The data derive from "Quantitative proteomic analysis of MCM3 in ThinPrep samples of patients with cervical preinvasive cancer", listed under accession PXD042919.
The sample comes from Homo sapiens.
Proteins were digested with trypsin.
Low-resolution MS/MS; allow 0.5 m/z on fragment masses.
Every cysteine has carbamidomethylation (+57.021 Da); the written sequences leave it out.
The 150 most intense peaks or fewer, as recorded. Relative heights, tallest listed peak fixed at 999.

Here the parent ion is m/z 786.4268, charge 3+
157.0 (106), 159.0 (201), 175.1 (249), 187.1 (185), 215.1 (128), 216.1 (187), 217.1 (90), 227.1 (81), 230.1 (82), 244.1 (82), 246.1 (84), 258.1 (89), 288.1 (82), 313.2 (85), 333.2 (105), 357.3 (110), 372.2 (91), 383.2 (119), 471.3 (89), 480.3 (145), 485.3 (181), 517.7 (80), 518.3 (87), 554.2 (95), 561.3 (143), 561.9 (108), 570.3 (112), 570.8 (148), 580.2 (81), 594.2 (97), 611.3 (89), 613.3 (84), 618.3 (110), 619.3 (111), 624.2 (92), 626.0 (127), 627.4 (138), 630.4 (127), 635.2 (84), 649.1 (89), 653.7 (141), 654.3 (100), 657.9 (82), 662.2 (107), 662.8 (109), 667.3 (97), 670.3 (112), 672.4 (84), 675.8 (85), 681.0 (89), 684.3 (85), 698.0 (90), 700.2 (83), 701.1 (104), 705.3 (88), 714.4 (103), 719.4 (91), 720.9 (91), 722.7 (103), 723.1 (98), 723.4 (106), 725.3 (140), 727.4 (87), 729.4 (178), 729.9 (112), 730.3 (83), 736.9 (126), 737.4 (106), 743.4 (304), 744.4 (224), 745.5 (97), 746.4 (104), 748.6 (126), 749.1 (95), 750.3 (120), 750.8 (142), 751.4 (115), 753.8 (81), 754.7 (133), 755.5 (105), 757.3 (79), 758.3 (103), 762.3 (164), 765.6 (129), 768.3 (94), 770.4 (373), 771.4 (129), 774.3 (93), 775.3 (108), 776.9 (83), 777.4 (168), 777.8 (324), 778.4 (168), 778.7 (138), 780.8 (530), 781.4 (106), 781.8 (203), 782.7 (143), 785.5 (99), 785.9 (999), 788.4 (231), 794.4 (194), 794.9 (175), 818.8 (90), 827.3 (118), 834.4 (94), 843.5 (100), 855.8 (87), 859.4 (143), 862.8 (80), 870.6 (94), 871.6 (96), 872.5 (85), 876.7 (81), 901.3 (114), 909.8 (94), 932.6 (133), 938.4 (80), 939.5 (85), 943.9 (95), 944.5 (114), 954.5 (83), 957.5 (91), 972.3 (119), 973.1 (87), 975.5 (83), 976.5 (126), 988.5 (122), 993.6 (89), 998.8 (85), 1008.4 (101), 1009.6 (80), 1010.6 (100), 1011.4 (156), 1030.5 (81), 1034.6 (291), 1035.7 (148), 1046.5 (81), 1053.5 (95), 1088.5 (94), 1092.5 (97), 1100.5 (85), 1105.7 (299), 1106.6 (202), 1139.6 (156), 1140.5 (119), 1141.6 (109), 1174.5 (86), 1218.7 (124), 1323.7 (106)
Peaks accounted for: y1 = 175.1; y5 = 630.4; y6 = 743.4; y7 = 871.6; y8 = 1034.6; y9 = 1105.7; y10 = 1218.7; y14^2 = 794.4; b2 = 216.1; b4 = 471.3; b7 = 770.4; b8 = 827.3; b11 = 1139.6; b11^2 = 570.3; b13 = 1323.7; y4-NH3 = 485.3; p-H2O^3 = 780.8; b7 13C = 771.4; y8 13C = 1035.7; y9 13C = 1106.6; b11 13C = 1140.5
Peptide candidates: {"SQVRPSDGPSQIAYKLQAQKR": 0.99}
Theoretical neutral mass: 2356.2611 Da
Share of listed intensity explained: 22%
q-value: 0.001
Protein match: Envoplakin (EVPL, Q92817)
Protein positions: 772-792
Organism: Homo sapiens
Measured neutral mass: 2356.259 Da
Order not shown by the fragments: S1-Q2, V3-R4, P5-D7, P9-Q11, Q17-K20